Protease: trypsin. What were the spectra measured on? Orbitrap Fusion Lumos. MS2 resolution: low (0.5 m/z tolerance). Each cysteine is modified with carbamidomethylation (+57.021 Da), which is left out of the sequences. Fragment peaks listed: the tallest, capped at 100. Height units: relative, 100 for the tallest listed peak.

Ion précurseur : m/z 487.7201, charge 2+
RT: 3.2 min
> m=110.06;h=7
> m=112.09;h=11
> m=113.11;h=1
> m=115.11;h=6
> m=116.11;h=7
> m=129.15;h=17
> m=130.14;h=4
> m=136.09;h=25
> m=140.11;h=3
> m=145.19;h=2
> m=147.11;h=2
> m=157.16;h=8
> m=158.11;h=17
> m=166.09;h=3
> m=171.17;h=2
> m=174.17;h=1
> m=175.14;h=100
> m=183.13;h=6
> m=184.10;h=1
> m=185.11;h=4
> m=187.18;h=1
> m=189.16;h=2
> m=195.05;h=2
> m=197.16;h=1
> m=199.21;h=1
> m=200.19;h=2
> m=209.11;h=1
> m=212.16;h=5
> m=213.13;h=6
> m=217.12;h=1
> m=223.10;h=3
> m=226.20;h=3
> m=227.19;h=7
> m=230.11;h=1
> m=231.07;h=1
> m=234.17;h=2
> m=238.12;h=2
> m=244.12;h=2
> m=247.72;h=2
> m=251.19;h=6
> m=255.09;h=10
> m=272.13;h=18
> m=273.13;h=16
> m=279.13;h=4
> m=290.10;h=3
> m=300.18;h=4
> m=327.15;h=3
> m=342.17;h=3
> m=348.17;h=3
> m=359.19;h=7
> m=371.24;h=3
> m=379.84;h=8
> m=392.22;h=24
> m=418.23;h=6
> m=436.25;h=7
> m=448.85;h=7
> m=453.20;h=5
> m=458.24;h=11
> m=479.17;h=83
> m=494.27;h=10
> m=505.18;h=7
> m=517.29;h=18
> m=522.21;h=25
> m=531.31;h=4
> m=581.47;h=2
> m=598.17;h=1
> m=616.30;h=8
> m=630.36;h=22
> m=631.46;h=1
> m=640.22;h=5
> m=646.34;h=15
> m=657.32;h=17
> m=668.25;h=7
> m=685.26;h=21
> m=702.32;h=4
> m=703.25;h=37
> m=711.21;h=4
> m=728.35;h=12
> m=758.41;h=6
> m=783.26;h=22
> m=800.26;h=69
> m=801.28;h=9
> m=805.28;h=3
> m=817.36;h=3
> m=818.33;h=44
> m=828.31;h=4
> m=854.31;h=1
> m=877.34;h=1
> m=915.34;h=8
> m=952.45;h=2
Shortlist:
  RDSYYDR - 99%
Formula: C41H59N13O15
Calculated mass: 973.4254 Da
Cleavages seen: 6 of 6
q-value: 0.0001
Order taken from the database: none
Fragment annotation: 129.15 -> a1; 136.09 -> imm. Y; 157.16 -> y1-H2O; 158.11 -> y1-NH3; 175.14 -> y1; 244.12 -> a2; 255.09 -> b2-NH3; 272.13 -> b2; 290.10 -> y2; 342.17 -> b3-NH3; 359.19 -> b3; 436.25 -> y3-NH3; 453.20 -> y3; 479.17 -> p-H2O(2+); 505.18 -> b4-NH3; 522.21 -> b4; 616.30 -> y4; 657.32 -> a5; 668.25 -> b5-NH3; 685.26 -> b5; 703.25 -> y5; 783.26 -> b6-NH3; 800.26 -> b6; 818.33 -> y6